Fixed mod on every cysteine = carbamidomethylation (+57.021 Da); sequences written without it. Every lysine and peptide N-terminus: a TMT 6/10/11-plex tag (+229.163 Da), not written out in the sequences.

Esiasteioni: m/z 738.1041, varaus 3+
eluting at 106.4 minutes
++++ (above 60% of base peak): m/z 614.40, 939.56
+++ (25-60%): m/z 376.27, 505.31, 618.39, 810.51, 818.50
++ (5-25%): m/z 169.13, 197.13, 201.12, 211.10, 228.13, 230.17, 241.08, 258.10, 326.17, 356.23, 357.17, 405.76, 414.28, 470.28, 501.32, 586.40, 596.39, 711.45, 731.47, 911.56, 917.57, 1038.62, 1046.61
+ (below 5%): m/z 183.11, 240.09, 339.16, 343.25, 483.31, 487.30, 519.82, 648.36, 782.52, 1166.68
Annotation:
y1: 376.27
y2: 505.31
y3: 618.39
y4: 731.47
y5: 818.50
y6: 917.57
y7: 1046.61
b1: 343.25
b2: 414.28
b3: 501.32
b4: 614.40
b5: 711.45
b6: 810.51
b7: 939.56
b8: 1038.62
b9: 1166.68
y2-H2O: 487.30
b3-H2O: 483.31
b4-H2O: 596.39
a4: 586.40
a6: 782.52
a7: 911.56
internal-PV-CO: 169.13
internal-SL-H2O: 183.11
internal-PV: 197.13
internal-SL: 201.12
internal-VQ: 228.13
internal-QE-H2O: 240.09
internal-QE: 258.10
internal-PVE: 326.17
internal-EVQ-H2O: 339.16
internal-EVQ: 357.17
whole tag: 230.17
Candidates:
1. IASLPVEVQEVSLLEK	high
Modifications: only the fixed ones
Molecular formula: C95[13C]8H176N20[15N]2O30
Calculated monoisotopic mass: 2211.3132 Da
Cleavages seen: 15 of 15
Protein's organism: Mus musculus
Precursor neutral mass: 2211.290 Da
Order not fixed by the main ion series: none

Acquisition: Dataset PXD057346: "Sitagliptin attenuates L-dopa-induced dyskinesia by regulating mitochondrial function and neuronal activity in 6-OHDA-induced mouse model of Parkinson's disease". Taxon: Mus musculus. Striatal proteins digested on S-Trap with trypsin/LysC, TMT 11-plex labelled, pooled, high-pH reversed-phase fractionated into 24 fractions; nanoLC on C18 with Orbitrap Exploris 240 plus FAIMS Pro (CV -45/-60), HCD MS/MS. Sample conditions: run type: fraction series; material: striatum; mixed conditions: vehicle + L-dopa and sitagliptin + L-dopa; fraction: fraction 07. Protease used: trypsin. Mass spectrometer Orbitrap Exploris 240, fragmentation HCD.